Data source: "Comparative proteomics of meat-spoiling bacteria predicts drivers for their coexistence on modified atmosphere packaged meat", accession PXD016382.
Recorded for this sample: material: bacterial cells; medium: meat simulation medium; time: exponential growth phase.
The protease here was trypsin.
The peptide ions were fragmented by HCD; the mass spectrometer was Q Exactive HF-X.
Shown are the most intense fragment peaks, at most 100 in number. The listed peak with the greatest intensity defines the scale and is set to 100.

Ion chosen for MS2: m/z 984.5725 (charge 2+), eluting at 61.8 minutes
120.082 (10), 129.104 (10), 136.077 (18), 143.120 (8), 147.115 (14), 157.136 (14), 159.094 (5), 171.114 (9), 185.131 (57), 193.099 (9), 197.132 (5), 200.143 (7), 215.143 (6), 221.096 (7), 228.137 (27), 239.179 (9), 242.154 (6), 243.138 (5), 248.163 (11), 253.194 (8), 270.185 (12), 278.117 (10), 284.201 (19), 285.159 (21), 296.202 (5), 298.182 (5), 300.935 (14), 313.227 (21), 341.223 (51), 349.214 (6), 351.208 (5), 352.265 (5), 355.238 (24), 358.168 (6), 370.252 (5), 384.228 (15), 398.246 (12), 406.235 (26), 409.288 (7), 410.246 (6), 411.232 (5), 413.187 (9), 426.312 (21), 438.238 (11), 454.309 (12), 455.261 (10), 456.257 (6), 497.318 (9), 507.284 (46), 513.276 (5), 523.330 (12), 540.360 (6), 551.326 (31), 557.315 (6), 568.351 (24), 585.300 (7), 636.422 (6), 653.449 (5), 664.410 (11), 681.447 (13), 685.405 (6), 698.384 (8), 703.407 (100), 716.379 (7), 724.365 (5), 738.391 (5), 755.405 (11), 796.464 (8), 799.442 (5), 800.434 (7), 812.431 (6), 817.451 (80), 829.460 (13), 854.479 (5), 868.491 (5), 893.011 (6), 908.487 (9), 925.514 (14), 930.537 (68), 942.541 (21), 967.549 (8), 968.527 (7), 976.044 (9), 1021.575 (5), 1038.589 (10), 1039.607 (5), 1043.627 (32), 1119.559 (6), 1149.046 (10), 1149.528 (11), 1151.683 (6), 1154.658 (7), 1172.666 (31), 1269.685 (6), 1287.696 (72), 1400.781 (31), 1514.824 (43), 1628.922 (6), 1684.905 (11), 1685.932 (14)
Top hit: IAVGLNLDEIINPVTGTTK [90%]
Modified residues: none; Precursor mass error: +18.6 ppm; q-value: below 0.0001; Observed mass: 1967.130 Da
Peak annotations:
| m/z | ion |
|---|---|
| 703.407 | y7 |
| 817.451 | y8 |
| 1287.696 | y12 |
| 930.537 | y9 |
| 185.131 | b2 |
| 341.223 | b4 |
| 507.284 | y5 |
| 1514.824 | y14 |
| 1043.627 | y10 |
| 1400.781 | y13 |
| 551.326 | b6-NH3 |
| 1172.666 | y11 |
| 228.137 | LN internal |
| 406.235 | y4 |
| 568.351 | b6 |
| 426.312 | a5 |
| 285.159 | GLN internal |
| 313.227 | a4 |
| 284.201 | b3 |
| 384.228 | VGLN internal |
| 157.136 | a2 |
| 147.115 | y1 |
| 925.514 | b9 |
| 270.185 | VGL internal |
| 454.309 | b5 |
| 398.246 | GLNL internal |
| 248.163 | y2 |
| 664.410 | b7-NH3 |
| 1038.589 | b10 |
| 129.104 | y1-H2O |
| 908.487 | b9-NH3 |
| 171.114 | AV internal |
| 143.120 | AV-CO internal |
| 796.464 | b8 |
| 1154.658 | y11-H2O |
| 200.143 | LN-CO internal |
| 358.168 | LDE internal |
| 215.143 | EI-CO internal |
| 1269.685 | y12-H2O |
| 349.214 | y3 |
| 1151.683 | b11 |
| 540.360 | a6 |
| 243.138 | EI internal |
| 1021.575 | b10-NH3 |
| 298.182 | PVT internal |
| 197.132 | PV internal |
| 799.442 | y8-H2O |